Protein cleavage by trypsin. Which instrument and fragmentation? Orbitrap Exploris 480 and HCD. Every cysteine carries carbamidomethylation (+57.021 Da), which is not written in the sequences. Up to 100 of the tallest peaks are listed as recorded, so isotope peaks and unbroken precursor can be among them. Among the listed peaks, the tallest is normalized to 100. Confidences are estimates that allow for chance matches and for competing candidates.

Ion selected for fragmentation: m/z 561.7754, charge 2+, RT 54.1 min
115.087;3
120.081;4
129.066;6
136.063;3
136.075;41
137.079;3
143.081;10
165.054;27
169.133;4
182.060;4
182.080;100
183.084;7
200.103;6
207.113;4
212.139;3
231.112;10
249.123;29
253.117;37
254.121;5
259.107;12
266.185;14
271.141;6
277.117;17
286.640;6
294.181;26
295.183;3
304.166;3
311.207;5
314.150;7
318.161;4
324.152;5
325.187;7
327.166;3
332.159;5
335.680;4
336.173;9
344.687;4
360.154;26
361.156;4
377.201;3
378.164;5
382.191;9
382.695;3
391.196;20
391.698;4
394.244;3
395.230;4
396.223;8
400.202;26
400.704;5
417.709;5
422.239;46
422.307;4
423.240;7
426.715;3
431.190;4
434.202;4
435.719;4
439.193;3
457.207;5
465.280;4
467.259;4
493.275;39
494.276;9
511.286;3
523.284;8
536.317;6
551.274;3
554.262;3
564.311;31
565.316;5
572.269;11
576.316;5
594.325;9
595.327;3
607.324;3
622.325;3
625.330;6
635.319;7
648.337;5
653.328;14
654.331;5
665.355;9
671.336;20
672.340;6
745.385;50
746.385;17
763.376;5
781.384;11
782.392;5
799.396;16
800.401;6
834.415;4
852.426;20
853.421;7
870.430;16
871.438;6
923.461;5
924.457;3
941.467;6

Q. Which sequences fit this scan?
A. EFTPPVQAAY
Probability correct: 99%
Other possibilities: none

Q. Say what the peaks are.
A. y1 at 182.080, y7 at 745.385, internal PPVQ at 422.239, Imm-Y at 136.075, internal PPVQA at 493.275, y2 at 253.117, internal PPVQAA at 564.311, a2 at 249.123, internal PPV at 294.181, b3-18 at 360.154, b8-18 at 852.426, b6 at 671.336, y7+i at 746.385, b2 at 277.117, b7 at 799.396, b8 at 870.430, b6-18 at 653.328, b2-18 at 259.107, b7-18 at 781.384, b5 at 572.269, internal AA at 143.081, internal PPVQA+i at 494.276, internal PVQA at 396.223, internal PVQ at 325.187, y1+i at 183.084, internal PPVQ+i at 423.240, b9 at 941.467, internal QA at 200.103, b7+i at 800.401, internal QAA at 271.141, b6+i at 672.340, b8+i at 871.438, b9-18 at 923.461, internal PPVQAA+i at 565.316, b4-18 at 457.207, y6 at 648.337, y2+i at 254.121, y3 at 324.152, b7-18+i at 782.392, b3 at 378.164, b6-18+i at 654.331, internal PVQAA at 467.259, internal TPPV at 395.230, Imm-F at 120.081, y4-18 at 434.202, b3-18+i at 361.156, b5-18 at 554.262, internal AA-28 at 115.087, b9-18+i at 924.457, Imm-Y+i at 137.079, y5 at 551.274, internal PPV+i at 295.183

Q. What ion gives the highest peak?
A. m/z 182.080 is due to y1, that is, the last residue (Y), charge 1+.